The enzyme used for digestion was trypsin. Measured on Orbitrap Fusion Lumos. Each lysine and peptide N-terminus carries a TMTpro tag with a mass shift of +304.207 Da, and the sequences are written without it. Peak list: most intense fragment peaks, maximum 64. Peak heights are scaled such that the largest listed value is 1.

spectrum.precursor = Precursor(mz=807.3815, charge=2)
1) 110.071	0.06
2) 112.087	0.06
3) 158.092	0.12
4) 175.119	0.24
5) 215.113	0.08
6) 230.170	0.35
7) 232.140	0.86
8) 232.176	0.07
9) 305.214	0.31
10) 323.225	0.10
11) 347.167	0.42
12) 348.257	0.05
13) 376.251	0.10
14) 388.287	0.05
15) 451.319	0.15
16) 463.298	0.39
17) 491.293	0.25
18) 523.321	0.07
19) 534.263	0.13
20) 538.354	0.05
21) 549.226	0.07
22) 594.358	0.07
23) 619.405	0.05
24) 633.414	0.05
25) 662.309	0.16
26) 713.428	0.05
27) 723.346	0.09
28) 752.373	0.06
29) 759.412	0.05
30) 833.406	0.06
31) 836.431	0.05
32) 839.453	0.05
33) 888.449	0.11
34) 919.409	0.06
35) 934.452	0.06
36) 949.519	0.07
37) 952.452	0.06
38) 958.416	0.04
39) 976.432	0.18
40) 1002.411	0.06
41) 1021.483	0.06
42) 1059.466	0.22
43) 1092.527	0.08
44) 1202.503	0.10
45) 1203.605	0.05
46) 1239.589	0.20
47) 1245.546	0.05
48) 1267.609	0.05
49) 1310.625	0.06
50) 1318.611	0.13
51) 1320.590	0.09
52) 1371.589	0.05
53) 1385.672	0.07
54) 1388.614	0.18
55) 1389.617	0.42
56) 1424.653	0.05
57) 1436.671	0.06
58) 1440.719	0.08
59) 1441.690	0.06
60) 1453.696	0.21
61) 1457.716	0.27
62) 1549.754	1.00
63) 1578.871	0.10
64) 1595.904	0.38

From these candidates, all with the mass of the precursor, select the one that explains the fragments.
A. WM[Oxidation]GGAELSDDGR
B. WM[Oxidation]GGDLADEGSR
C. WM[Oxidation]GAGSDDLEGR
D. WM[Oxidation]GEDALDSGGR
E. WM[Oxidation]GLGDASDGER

Best fit: A

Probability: 0.99
Annotation: 232.140 y2; 347.167 y3; 463.298 a1; 305.214 whole tag; 491.293 b1; 175.119 y1; 1059.466 y11-CH4SO; 976.432 y10; 662.309 y6; 158.092 y1-NH3; 888.449 b6-CH4SO; 215.113 y2-NH3; 549.226 y5; 952.452 b6; 919.409 y9; 112.087 immonium R-NH3; 752.373 b4; 759.412 b5-CH4SO; 958.416 y10-H2O